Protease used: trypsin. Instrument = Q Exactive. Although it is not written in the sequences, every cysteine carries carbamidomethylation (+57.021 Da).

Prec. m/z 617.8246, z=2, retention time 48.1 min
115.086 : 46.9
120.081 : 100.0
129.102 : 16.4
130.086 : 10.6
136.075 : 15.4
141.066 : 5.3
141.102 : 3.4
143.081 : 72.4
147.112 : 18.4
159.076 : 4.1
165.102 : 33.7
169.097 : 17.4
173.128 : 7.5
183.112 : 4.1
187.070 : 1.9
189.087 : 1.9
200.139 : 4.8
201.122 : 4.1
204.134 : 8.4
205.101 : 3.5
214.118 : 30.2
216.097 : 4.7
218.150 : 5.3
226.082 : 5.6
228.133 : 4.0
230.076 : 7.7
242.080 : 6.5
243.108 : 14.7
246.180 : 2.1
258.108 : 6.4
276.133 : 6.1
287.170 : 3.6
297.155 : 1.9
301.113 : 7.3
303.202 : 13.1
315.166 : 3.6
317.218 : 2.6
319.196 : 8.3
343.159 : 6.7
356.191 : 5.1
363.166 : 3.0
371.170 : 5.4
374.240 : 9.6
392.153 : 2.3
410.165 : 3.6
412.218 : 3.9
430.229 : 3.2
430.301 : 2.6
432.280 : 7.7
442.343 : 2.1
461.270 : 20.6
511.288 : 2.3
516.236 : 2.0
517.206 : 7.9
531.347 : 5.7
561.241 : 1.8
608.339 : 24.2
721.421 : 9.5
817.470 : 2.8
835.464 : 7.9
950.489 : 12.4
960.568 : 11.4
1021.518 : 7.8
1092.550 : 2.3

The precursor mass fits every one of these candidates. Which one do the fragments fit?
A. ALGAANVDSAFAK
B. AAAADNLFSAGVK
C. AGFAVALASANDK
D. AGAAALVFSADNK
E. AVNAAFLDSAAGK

B
Per candidate, the matched b and y ions number 2 for A, 13 for B, 2 for C, 1 for D and 4 for E.

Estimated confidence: 99%
Peak assignments:
- imm. F, 120.081
- b2, 143.081
- a2, 115.086
- b3, 214.118
- y6, 608.339
- y5, 461.270
- y1, 147.112
- y1-H2O, 129.102
- y3, 303.202
- y9, 950.489
- y1-NH3, 130.086
- y4, 374.240
- y7, 721.421
- y8, 835.464
- y10, 1021.518
- int(DN), 230.076
- int(ADN), 301.113
- int(DNL), 343.159
- int(AAD), 258.108
- int(SA-H2O), 141.066
- int(NL-CO), 200.139
- int(SAG), 216.097
- int(SA), 159.076
- int(NL), 228.133
- int(SAGV), 315.166
- int(FSAG), 363.166
- y11, 1092.550
- y2, 246.180
- int(AD), 187.070
Probable second peptide in the scan: FQGGTTLVLTAK/2 at m/z 618.35, with y2 218.150, b2 276.133, y3 319.196, y4 432.280, y5 531.347, y10 960.568